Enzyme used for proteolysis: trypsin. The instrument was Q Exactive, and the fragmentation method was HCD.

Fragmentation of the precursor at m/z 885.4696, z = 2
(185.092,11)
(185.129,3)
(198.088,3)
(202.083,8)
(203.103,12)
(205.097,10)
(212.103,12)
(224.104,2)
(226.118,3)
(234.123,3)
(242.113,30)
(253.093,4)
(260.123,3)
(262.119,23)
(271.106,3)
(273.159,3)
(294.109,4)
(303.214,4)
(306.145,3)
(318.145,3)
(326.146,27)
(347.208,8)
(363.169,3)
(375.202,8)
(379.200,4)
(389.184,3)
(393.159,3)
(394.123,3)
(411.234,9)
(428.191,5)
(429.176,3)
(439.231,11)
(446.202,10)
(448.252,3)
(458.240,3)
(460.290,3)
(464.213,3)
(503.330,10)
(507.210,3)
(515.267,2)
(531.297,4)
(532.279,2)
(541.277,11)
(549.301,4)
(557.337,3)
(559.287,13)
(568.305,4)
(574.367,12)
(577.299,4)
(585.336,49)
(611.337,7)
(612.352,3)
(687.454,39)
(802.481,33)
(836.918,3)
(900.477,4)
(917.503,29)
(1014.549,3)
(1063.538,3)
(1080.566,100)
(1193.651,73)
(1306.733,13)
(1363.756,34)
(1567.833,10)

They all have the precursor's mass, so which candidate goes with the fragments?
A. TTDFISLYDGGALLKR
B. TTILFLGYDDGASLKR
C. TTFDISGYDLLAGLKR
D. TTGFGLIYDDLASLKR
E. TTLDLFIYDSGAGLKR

Answer: D

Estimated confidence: probable, 90%
Identified fragments: [(303.214, "y2"), (503.330, "y4"), (574.367, "y5"), (687.454, "y6"), (802.481, "y7"), (917.503, "y8"), (1080.566, "y9"), (1193.651, "y10"), (1306.733, "y11"), (1363.756, "y12"), (1567.833, "y14"), (203.103, "b2"), (260.123, "b3"), (464.213, "b5"), (577.299, "b6"), (557.337, "y5-NH3"), (900.477, "y8-NH3"), (1063.538, "y9-NH3"), (532.279, "y9-NH3++"), (185.092, "b2-H2O"), (242.113, "b3-H2O"), (389.184, "b4-H2O"), (446.202, "b5-H2O"), (559.287, "b6-H2O"), (549.301, "a6"), (185.129, "int. LA"), (205.097, "int. GF"), (262.119, "int. GFG"), (306.145, "int. TGF"), (363.169, "int. TGFG"), (375.202, "int. GFGL"), (394.123, "int. YDD"), (507.210, "int. IYDD")]